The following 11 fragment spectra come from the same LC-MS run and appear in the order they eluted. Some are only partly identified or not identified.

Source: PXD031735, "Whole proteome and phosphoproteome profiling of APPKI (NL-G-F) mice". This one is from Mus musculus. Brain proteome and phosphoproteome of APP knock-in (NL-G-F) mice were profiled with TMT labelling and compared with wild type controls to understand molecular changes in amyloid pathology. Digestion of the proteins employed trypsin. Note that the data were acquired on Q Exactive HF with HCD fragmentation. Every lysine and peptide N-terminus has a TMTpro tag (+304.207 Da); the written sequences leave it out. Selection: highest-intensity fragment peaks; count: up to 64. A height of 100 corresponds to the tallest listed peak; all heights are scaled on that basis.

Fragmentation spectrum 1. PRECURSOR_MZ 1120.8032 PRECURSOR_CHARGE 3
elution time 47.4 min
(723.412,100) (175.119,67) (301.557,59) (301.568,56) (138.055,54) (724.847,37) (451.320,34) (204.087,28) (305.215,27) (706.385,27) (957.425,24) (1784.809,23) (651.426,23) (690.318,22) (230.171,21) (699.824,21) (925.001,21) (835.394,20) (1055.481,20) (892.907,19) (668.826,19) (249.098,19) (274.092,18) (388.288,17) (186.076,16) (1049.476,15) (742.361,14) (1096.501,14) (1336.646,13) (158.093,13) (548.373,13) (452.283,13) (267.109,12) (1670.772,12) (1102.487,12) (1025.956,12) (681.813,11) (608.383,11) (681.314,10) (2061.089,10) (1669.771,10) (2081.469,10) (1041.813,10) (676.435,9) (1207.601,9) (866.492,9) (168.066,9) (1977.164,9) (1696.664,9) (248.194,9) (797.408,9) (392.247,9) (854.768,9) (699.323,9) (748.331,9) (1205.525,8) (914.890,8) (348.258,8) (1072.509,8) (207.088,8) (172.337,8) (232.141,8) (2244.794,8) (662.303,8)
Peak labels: 723.412 = b3, 175.119 = y1, 305.215 = tag ion, 706.385 = b3-NH3, 957.425 = b14++, 1784.809 = b13, 835.394 = b12++, 892.907 = b13++, 668.826 = b9++, 742.361 = b10++, 1336.646 = b9, 158.093 = y1-NH3, 452.283 = b1, 1670.772 = b12 isotope, 1025.956 = b15++, 608.383 = b2, 1669.771 = b12, 1207.601 = b8
Possible identities:
#1 FRDPGSENEFADDEHST(+79.97)VEES(+79.97)EGRR isolated at M+1, probability 0.40
#2 FRDPGSENEFADDEHS(+79.97)TVEES(+79.97)EGRR isolated at M+1, probability 0.40
#3 FRDPGSENEFADDEHS(+79.97)T(+79.97)VEESEGRR isolated at M+1, probability 0.10
The doubt is over which residue is modified.

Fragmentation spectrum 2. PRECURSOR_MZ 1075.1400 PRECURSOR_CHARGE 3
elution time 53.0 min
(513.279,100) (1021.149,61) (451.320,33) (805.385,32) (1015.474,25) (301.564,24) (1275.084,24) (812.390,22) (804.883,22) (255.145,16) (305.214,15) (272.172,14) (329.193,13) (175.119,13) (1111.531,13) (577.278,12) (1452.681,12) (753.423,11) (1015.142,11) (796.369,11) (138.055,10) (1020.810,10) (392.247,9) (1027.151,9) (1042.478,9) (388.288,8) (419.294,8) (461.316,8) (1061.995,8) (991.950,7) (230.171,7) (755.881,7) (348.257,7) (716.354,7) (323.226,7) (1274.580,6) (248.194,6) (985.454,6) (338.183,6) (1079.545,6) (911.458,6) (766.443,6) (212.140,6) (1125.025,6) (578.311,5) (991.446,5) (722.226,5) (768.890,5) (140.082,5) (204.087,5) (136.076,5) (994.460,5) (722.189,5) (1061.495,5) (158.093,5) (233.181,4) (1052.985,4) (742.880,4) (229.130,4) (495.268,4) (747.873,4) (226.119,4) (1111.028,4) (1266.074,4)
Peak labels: 513.279 = y5-CH4SO, 805.385 = b10-H3PO4++ isotope, 1275.084 = b18-H3PO4++ isotope, 812.390 = y8-CH4SO, 804.883 = b10-H3PO4++, 255.145 = y2-NH3, 305.214 = tag ion, 272.172 = y2, 175.119 = y1, 577.278 = y5, 1452.681 = y13-CH4SO, 753.423 = b3, 461.316 = b1, 1274.580 = b18-H3PO4++, 1079.545 = b6-H3PO4, 911.458 = y9-CH4SO, 1125.025 = b15-H3PO4++, 136.076 = imm(Y), 158.093 = y1-NH3
Possible identities:
#1 RYEQS(+79.97)EEREDYSQYVPSDGTM(+15.99)PR isolated at M+1, probability 0.85

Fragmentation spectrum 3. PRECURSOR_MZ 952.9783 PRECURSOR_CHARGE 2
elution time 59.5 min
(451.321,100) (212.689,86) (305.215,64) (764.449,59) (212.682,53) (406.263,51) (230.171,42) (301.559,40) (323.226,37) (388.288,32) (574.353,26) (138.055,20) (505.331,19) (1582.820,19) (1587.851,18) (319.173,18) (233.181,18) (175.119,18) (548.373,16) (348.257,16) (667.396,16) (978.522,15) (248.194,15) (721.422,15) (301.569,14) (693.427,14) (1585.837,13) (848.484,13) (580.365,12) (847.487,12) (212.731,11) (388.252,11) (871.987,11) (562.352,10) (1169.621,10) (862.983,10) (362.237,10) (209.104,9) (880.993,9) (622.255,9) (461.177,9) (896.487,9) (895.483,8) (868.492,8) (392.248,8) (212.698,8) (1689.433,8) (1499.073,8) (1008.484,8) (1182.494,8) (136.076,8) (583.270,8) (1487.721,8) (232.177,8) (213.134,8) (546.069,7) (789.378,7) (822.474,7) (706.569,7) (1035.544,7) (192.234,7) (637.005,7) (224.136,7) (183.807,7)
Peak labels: 451.321 = y1, 305.215 = tag ion, 764.449 = y4, 406.263 = b1, 574.353 = b3-H3PO4, 505.331 = b2, 667.396 = y3, 721.422 = b4-H3PO4, 848.484 = y5-CH4SO isotope, 580.365 = y2, 847.487 = y5-CH4SO, 562.352 = y2-H2O, 896.487 = b6-H3PO4 isotope, 895.483 = b6-H3PO4
Possible identities:
#1 TVS(+79.97)FSSM(+15.99)PSEK isolated at M+1, probability 0.90
#2 TVSFS(+79.97)SM(+15.99)PSEK isolated at M+1, probability 0.05
The doubt is over which residue is modified.

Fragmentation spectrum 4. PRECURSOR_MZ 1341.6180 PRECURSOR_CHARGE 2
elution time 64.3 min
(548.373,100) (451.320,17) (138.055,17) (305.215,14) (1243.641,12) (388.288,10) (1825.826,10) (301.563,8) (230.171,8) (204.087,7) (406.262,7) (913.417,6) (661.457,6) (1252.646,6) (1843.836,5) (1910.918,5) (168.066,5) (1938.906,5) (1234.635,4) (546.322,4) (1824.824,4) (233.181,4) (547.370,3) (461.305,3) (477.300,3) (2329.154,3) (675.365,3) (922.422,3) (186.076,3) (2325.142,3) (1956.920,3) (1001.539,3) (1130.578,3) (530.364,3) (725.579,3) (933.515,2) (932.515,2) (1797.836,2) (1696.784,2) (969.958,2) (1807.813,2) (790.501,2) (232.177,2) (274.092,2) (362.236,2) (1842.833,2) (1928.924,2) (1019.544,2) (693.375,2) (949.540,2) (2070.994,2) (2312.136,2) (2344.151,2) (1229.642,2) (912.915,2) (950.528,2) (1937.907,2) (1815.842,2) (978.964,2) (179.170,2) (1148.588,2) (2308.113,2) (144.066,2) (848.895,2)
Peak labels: 548.373 = y2, 451.320 = y1, 305.215 = tag ion, 406.262 = b1, 661.457 = y3, 546.322 = b3-H2O, 477.300 = b2, 675.365 = b4-H2O, 530.364 = y2-H2O, 933.515 = b6-H2O isotope, 932.515 = b6-H2O, 790.501 = y4, 1019.544 = b7-H3PO4, 693.375 = b4, 950.528 = b6, 1148.588 = b8-H3PO4
Possible identities:
#1 TASETRS(+79.97)EGS(+79.97)EYEEIPK isolated at M+1, probability 0.45
#2 TASETRS(+79.97)EGSEY(+79.97)EEIPK isolated at M+1, probability 0.30
#3 TASETRSEGS(+79.97)EY(+79.97)EEIPK isolated at M+1, probability 0.10
#4 TASET(+79.97)RSEGS(+79.97)EYEEIPK isolated at M+1, probability 0.05
The doubt is over which residue is modified.

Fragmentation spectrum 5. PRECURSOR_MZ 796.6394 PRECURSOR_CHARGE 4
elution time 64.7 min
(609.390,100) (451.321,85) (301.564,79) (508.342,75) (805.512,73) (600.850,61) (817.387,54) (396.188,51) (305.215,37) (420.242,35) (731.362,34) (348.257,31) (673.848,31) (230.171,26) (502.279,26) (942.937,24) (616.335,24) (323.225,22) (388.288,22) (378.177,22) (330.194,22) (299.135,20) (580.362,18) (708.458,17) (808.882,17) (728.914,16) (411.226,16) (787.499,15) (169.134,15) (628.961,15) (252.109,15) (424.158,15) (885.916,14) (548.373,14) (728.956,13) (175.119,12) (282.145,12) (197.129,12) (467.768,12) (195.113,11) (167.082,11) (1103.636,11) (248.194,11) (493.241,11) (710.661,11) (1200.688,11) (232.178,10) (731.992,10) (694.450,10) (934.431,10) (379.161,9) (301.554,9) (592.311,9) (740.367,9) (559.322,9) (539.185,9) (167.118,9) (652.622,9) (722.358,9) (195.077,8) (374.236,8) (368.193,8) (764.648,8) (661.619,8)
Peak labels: 609.390 = y3, 451.321 = y1, 508.342 = y2, 805.512 = y5, 600.850 = y9++, 396.188 = internal NPPS, 305.215 = tag ion, 420.242 = b1, 731.362 = b11-H3PO4++, 673.848 = b10-H3PO4++, 502.279 = b7-H3PO4++, 616.335 = b9-H3PO4++, 299.135 = internal PSN, 708.458 = y4, 411.226 = b5++, 787.499 = y5-H2O, 169.134 = internal PV-CO, 252.109 = internal NH, 424.158 = internal DGNH, 282.145 = internal PPS, 197.129 = internal PV, 467.768 = b6++, 195.113 = internal PP, 1103.636 = y8, 493.241 = internal PPSNP, 1200.688 = y9, 592.311 = internal PPSNPV, 167.118 = internal PP-CO
Possible identities:
#1 DGSTRLS(+79.97)LDDDGNHNPPSNPVTGK isolated at M+2, probability 0.90

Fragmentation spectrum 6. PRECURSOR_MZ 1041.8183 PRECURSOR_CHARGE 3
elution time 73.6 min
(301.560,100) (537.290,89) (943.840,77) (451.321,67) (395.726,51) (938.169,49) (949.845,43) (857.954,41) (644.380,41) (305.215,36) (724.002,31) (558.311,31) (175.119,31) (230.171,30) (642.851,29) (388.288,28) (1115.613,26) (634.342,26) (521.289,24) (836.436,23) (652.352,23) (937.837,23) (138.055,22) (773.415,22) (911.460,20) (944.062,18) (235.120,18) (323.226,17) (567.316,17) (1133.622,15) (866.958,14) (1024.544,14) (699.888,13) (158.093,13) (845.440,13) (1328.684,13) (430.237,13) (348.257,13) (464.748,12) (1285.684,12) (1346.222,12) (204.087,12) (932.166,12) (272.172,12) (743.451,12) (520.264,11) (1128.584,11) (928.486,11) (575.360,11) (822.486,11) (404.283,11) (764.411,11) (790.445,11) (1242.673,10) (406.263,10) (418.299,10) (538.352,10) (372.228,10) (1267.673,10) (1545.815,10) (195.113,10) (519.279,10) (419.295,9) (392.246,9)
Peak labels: 537.290 = y4, 395.726 = y6++, 644.380 = b3-H3PO4, 305.215 = tag ion, 558.311 = b8-H3PO4++, 175.119 = y1, 1115.613 = b8-H3PO4, 652.352 = b10-H3PO4++, 773.415 = y6-NH3, 158.093 = y1-NH3, 845.440 = b14-H3PO4++, 430.237 = y7-H3PO4++, 743.451 = b4-H3PO4, 520.264 = y4-NH3, 575.360 = b2, 790.445 = y6, 372.228 = b4-H3PO4++, 1545.815 = b12-H3PO4, 519.279 = y4-H2O
Possible identities:
#1 RNS(+79.97)VGSLDSTIEGSVIS(+79.97)S(+79.97)PRPHQR, probability 0.30
#2 RNS(+79.97)VGSLDSTIEGS(+79.97)VISS(+79.97)PRPHQR, probability 0.10
#3 RNSVGSLDS(+79.97)TIEGSVIS(+79.97)S(+79.97)PRPHQR, probability 0.10
#4 RNSVGSLDST(+79.97)IEGSVIS(+79.97)S(+79.97)PRPHQR, probability 0.10
The doubt is over which residue is modified.

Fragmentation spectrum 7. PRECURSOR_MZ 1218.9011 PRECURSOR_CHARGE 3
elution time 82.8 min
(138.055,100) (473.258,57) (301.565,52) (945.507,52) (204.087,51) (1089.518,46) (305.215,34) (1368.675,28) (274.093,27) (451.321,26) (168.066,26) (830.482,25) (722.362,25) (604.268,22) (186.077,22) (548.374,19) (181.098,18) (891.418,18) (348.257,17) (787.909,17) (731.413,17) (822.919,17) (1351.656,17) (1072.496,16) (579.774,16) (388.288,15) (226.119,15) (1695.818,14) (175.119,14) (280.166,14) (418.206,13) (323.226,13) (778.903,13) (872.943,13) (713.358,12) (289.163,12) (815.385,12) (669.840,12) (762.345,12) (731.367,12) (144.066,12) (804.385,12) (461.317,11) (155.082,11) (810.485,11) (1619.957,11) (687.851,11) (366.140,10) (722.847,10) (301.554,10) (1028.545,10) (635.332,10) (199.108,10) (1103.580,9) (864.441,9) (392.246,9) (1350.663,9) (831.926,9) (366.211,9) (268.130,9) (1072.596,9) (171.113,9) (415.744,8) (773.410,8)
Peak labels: 473.258 = b6-H3PO4++, 945.507 = b6-H3PO4, 1089.518 = y10, 305.215 = tag ion, 1368.675 = y13-H3PO4, 830.482 = b5-H3PO4, 604.268 = y5, 891.418 = y8, 787.909 = b13-H3PO4++, 731.413 = b4-H3PO4, 1072.496 = y10-NH3, 579.774 = y11-H3PO4++, 1695.818 = y16-H3PO4, 418.206 = y3, 289.163 = y2, 731.367 = b12-H3PO4++, 804.385 = y7, 461.317 = b1, 687.851 = b11-H3PO4++, 1103.580 = b8-H3PO4, 366.211 = b4-H3PO4++, 415.744 = b5-H3PO4++
Possible identities:
#1 RSNS(+79.97)VDTGPSSSLSTPTEPLS(+79.97)PTSSLGEERN isolated at M+1, probability 0.50
#2 RS(+79.97)NSVDTGPSSSLSTPTEPLS(+79.97)PTSSLGEERN isolated at M+1, probability 0.40
The doubt is over which residue is modified.

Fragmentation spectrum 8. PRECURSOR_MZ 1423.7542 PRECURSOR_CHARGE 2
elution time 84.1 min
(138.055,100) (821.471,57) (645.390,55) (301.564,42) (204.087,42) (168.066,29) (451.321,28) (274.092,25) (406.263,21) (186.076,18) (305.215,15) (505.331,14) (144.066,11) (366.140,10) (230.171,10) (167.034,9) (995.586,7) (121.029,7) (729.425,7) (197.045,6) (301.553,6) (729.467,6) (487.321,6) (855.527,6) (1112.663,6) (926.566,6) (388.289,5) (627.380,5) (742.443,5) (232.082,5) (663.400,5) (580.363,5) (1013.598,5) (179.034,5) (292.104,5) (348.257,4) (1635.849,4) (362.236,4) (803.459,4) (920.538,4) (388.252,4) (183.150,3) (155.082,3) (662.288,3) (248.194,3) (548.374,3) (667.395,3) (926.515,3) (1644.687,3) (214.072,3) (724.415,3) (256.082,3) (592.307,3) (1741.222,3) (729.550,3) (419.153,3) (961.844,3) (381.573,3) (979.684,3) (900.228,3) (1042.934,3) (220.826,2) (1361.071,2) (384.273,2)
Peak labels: 821.471 = y5, 645.390 = b4-H3PO4, 451.321 = y1, 406.263 = b1, 305.215 = tag ion, 505.331 = b2, 487.321 = b2-H2O, 855.527 = b6-H3PO4, 1112.663 = b9-H3PO4, 926.566 = b7-H3PO4, 742.443 = b5-H3PO4, 580.363 = y2, 1013.598 = b8-H3PO4, 1635.849 = y14, 803.459 = y5-H2O, 920.538 = y6, 667.395 = y3, 724.415 = y4
Possible identities:
#1 TVGT(+79.97)PIASVPGSTNTGTVPGSEK isolated at M+1, probability 0.75
#2 TVGTPIAS(+79.97)VPGSTNTGTVPGSEK isolated at M+1, probability 0.20
The doubt is over which residue is modified.

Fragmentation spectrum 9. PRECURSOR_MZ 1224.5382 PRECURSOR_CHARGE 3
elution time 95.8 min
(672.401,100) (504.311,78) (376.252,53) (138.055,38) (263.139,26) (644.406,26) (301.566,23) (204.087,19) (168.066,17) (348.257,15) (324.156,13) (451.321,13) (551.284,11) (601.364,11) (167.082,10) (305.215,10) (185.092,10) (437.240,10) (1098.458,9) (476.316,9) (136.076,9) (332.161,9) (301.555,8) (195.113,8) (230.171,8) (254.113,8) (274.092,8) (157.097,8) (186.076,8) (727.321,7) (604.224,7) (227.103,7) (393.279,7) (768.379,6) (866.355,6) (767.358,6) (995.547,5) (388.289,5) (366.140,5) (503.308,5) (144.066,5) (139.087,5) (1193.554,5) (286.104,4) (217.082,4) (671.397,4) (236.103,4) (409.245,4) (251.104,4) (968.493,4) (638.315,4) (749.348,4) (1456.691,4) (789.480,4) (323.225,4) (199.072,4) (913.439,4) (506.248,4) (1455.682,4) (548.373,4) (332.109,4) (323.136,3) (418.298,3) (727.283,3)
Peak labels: 672.401 = b4, 504.311 = b2, 376.252 = b1, 263.139 = y2, 644.406 = a4, 348.257 = a1, 324.156 = internal PPE, 551.284 = internal PPELN, 601.364 = b3, 167.082 = internal SP-H2O, 305.215 = tag ion, 185.092 = internal SP, 437.240 = internal PPEL, 476.316 = a2, 136.076 = imm(Y), 332.161 = y3-H3PO4, 195.113 = internal PP, 157.097 = internal SP-CO, 227.103 = internal PE, 866.355 = y7-H3PO4, 995.547 = b7, 217.082 = internal SE, 251.104 = internal YS, 638.315 = internal PPELNS, 199.072 = internal SE-H2O, 332.109 = internal SED
Possible identities:
#1 AQPAPPELNSESEDYSPSSSETVRS(+79.97)PNS(+79.97)PF isolated at M+1, probability 0.60

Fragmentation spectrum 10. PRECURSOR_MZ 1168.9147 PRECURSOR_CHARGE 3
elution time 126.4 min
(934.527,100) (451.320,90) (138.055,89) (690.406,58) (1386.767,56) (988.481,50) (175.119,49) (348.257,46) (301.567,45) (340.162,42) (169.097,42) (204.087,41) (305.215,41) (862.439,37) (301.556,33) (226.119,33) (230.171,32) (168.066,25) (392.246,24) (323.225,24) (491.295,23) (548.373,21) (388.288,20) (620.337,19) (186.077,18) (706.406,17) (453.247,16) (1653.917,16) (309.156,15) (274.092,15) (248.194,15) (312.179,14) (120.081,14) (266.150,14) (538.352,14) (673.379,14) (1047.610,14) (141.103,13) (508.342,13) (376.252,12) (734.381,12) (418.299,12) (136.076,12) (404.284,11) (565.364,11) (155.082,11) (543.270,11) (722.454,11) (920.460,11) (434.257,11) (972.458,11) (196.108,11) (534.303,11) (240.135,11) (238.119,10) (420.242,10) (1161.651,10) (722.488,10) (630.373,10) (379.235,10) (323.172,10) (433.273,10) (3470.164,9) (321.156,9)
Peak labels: 934.527 = y8, 690.406 = y6, 1386.767 = y12, 988.481 = b6-H3PO4, 175.119 = y1, 340.162 = internal PQN, 305.215 = tag ion, 862.439 = b4, 491.295 = b1, 620.337 = b2, 453.247 = internal PQNL, 1653.917 = y15, 312.179 = y2, 120.081 = imm(F), 266.150 = internal PPA, 673.379 = y6-NH3, 1047.610 = y9, 734.381 = b3, 240.135 = internal APA, 1161.651 = y10, 379.235 = internal PPAL
Possible identities:
#1 WENQGS(+79.97)PQTS(+79.97)LSAPAVPQNLPFPPALHR isolated at M+1, probability 0.35
#2 WENQGS(+79.97)PQTSLS(+79.97)APAVPQNLPFPPALHR isolated at M+1, probability 0.30
#3 WENQGS(+79.97)PQT(+79.97)SLSAPAVPQNLPFPPALHR isolated at M+1, probability 0.25
The doubt is over which residue is modified.

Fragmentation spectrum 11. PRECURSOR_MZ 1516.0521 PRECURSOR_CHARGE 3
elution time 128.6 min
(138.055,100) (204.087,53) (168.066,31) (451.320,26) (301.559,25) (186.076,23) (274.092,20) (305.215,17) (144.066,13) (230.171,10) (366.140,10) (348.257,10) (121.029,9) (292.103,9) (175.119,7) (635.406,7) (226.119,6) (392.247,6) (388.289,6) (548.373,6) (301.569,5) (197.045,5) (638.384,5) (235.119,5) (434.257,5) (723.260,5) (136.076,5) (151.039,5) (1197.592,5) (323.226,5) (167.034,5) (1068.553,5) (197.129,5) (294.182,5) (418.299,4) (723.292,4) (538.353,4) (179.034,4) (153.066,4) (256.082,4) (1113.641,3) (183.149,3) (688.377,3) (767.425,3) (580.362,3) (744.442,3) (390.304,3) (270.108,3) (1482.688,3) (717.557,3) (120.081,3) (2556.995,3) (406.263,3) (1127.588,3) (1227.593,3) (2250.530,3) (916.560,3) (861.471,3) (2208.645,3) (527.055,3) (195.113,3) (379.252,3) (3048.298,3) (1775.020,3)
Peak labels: 451.320 = y1, 305.215 = tag ion, 392.247 = b1, 638.384 = b3, 136.076 = imm(Y), 1197.592 = b8, 1068.553 = b7, 767.425 = b4, 580.362 = y2, 120.081 = imm(F)
Possible identities:
#1 SFVESVDEIPFADDVEDTYDDKTEDSS(+79.97)LQEK isolated at M+1, probability 0.25
#2 SFVESVDEIPFADDVEDTYDDKTEDS(+79.97)SLQEK isolated at M+1, probability 0.15
#3 SFVESVDEIPFADDVEDT(+79.97)YDDKTEDSSLQEK isolated at M+1, probability 0.05
#4 SFVESVDEIPFADDVEDTYDDKT(+79.97)EDSSLQEK isolated at M+1, probability 0.05
The doubt is over which residue is modified.